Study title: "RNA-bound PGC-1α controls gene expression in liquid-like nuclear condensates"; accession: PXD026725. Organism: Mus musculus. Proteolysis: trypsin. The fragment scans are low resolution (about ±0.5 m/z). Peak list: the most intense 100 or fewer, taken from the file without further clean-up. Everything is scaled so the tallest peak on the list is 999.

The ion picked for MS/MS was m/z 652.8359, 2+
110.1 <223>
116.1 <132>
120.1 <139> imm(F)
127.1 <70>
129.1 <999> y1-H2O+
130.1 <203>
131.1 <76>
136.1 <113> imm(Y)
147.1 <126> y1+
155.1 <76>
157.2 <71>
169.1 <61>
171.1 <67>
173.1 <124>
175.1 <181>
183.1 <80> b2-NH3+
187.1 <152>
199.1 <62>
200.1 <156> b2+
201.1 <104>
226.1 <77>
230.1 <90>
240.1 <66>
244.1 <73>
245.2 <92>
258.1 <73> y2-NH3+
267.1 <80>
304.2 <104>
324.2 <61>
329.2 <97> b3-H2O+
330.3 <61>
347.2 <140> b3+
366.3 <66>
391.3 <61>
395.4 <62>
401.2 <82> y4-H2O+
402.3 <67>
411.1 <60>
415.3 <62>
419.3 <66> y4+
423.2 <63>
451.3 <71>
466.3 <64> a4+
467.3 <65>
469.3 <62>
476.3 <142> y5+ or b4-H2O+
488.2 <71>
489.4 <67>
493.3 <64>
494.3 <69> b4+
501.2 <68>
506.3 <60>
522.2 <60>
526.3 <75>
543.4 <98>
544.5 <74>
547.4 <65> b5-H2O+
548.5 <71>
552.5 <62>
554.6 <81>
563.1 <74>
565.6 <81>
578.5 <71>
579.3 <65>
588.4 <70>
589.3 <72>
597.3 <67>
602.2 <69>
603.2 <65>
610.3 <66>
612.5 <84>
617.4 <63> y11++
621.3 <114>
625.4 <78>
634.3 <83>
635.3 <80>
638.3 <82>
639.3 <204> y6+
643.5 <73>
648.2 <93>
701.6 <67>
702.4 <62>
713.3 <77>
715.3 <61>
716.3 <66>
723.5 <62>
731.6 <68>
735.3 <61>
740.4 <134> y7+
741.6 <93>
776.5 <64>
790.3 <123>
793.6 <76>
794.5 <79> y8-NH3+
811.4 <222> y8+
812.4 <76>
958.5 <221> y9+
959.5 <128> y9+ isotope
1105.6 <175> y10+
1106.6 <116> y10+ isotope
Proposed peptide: AKFFATYGSGQK (prob. 0.99)
Modifications: none
Molecular formula: C61H89N15O17
Monoisotopic mass: 1303.6561 Da
Mass error: +0.9 ppm
From protein: Small ribosomal subunit protein mS23 (Mrps23, Q8VE22)
Residues: 72-83
Species: Mus musculus
Precursor neutral mass: 1303.657 Da
Order not shown by the fragments: Y7-G8, S9-Q11